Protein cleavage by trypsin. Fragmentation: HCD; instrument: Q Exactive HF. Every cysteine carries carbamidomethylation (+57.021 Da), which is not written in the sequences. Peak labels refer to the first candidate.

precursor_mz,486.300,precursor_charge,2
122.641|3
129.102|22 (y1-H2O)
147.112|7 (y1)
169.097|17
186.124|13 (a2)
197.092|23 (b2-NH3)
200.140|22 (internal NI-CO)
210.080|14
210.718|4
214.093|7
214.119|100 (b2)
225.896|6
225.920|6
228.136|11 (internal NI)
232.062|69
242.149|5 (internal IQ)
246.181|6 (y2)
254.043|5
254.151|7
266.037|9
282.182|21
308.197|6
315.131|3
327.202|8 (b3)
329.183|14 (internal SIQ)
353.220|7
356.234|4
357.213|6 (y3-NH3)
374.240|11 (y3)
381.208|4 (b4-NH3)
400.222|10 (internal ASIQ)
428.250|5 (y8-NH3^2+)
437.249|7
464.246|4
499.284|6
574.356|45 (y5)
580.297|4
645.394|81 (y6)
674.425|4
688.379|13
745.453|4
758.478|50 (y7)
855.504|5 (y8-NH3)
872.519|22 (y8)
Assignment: VNIASIQVK (prob. 99%)
Modified residues: none
Chemical formula: C43H78N12O13
Theoretical neutral mass: 970.5811 Da
Order not fixed by the main ion series: S5-I6